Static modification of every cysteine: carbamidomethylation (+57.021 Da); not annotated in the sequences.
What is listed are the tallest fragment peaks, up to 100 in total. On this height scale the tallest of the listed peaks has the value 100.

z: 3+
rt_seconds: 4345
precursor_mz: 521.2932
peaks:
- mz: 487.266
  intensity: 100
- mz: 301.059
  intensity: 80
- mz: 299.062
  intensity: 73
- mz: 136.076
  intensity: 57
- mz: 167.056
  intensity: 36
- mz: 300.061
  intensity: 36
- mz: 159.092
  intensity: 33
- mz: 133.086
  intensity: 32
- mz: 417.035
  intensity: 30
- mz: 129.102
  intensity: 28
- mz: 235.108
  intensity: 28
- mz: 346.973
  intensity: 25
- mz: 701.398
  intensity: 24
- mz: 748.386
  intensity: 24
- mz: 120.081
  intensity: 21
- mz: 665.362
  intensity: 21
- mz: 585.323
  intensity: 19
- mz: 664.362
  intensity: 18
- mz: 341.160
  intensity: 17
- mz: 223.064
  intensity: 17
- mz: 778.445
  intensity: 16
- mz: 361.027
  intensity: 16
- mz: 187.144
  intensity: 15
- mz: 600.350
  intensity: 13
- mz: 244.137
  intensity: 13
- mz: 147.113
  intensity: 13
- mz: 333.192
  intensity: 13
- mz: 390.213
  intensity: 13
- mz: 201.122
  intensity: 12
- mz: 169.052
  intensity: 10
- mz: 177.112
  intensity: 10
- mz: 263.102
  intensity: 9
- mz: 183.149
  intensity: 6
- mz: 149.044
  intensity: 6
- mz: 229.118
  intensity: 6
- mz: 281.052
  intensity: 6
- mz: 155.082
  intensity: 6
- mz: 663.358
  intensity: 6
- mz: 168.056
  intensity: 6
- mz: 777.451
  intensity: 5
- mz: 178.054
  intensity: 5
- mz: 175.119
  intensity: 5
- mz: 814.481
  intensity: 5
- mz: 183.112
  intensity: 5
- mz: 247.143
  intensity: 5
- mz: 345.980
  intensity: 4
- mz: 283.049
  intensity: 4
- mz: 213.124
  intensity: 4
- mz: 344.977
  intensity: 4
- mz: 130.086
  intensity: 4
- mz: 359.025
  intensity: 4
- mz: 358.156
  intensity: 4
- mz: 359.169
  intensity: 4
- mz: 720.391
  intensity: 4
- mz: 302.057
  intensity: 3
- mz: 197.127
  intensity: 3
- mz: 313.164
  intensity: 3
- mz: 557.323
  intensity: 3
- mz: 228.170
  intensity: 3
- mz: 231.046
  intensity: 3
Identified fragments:
147.113 → y1 +K
333.192 → y2 +W
390.213 → y3 +G
487.266 → y4 +P
244.137 → y4++
600.350 → y5 +L
701.398 → y6 +T
814.481 → y7 +L
228.170 → b2 +KV
585.323 → b5 +EVE
748.386 → b6 +Y
129.102 → y1-H2O
130.086 → y1-NH3
720.391 → a6
341.160 → PGW internal
136.076 → Imm-Y
159.092 → Imm-W
Candidate sequences:
- KVEVEYLTLPGWK - firm, 99%
Molecular formula: C75H116N16O20 | Matched intensity: 38% | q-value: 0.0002 | Neutral mass: 1560.858 Da

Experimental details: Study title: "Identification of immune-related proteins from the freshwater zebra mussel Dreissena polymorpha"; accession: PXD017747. Sample: Dreissena polymorpha. Protease for the digest: trypsin. The data come from Q Exactive HF.